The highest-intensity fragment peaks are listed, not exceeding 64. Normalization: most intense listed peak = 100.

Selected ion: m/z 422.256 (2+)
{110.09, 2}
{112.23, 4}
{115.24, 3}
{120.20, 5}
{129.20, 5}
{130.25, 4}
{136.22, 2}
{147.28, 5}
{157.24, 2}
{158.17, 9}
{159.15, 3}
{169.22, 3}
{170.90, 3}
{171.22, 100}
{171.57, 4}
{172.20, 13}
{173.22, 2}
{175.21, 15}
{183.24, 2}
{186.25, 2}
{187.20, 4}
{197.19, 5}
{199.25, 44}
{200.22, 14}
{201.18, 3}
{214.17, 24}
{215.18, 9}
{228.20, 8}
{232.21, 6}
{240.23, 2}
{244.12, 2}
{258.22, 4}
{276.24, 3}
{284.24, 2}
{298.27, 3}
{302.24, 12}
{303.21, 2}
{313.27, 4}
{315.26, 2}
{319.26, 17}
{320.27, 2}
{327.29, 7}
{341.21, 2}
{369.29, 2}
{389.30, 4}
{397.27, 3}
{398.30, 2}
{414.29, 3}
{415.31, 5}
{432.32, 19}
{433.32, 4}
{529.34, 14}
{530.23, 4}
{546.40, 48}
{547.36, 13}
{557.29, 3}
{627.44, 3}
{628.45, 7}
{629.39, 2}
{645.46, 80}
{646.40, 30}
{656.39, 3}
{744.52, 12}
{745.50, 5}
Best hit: VVVNLSGR (confidence 0.99)
Share of listed intensity explained: 76% | Backbone bonds with an ion: 7 of 7 | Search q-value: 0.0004 | Source protein: 40S ribosomal protein S15Aa (551125, A0A7M7LK91) | Neutral mass: 842.497 Da | Residues whose order the peaks leave open: none
Annotation:
175.21: y1
232.21: y2
319.26: y3
432.32: y4
546.40: y5
645.46: y6
744.52: y7
199.25: b2
298.27: b3
157.24: y1-H2O
158.17: y1-NH3
214.17: y2-H2O
302.24: y3-NH3
414.29: y4-H2O
415.31: y4-NH3
529.34: y5-NH3
627.44: y6-H2O
628.45: y6-NH3
171.22: a2
433.32: y4 M+1
530.23: y5-NH3 M+1
547.36: y5 M+1
629.39: y6-NH3 M+1
646.40: y6 M+1
745.50: y7 M+1

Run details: Species sampled: Apis mellifera. Cleaved with trypsin. Instrument: Orbitrap Exploris 240, HCD. MS2 resolution: low (0.5 m/z tolerance).